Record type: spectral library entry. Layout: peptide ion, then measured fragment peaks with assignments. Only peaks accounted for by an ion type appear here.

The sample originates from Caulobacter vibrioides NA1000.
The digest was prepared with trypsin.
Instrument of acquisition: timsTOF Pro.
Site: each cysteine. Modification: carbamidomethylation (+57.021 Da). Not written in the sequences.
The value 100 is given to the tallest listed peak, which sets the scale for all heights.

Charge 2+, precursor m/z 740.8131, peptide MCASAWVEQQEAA
292.08 <21> b2
357.18 <21> int VEQ
432.14 <30> b4-H2O
503.17 <14> b5-H2O
515.21 <33> int EQQE
521.18 <16> b5
675.29 <28> y6
679.27 <47> a6
689.25 <38> b6-H2O
707.26 <87> b6
774.35 <28> y7
778.34 <34> a7
806.33 <100> b7
935.37 <19> b8
960.45 <29> y8
1063.44 <28> b9
1191.48 <23> b10
1192.48 <28> b10 isotope
1320.53 <38> b11
Certainty: very strong

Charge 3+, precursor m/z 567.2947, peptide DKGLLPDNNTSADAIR
359.24 <7> y3
441.17 <7> int PDNN
484.25 <8> b9^2
509.31 <6> b5-H2O
526.25 <8> b10-NH3^2
527.32 <65> b5
545.30 <29> y5
561.62 <12> precursor-NH3^3
561.95 <23> precursor-NH3^3 isotope
569.28 <6> b11-H2O^2
569.76 <13> b11-NH3^2
578.28 <21> b11^2
578.76 <9> y11-NH3^2
587.28 <38> y11^2
632.34 <100> y6
733.38 <40> y7
739.40 <13> b7
847.43 <15> y8
853.45 <11> b8
967.49 <13> b9
1138.54 <7> b11-NH3
1155.54 <7> b11
1156.53 <7> y11-NH3
1286.64 <11> y12
Certainty: very strong

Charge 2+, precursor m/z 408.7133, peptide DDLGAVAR
228.13 <6> int GAV
229.13 <2> y2-NH3
246.15 <2> y2
299.17 <8> int GAVA
326.13 <4> b3-H2O
345.22 <9> y3
416.26 <16> y4
456.25 <10> y5-NH3
473.28 <100> y5
569.33 <4> y6-NH3
586.37 <18> y6
Certainty: very strong

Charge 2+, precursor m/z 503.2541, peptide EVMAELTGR
201.12 <2> a2
229.12 <6> b2
232.14 <2> y2
332.13 <7> int MAE
333.19 <21> y3
342.15 <15> b3-H2O
360.15 <4> b3
380.19 <2> y7-H2O^2
413.19 <7> b4-H2O
446.27 <43> y4
557.31 <9> y5-H2O
558.29 <2> y5-NH3
575.31 <74> y5
628.34 <3> y6-H2O
646.35 <100> y6
759.39 <2> y7-H2O
760.38 <3> y7-NH3
777.39 <92> y7
876.45 <2> y8
Certainty: very strong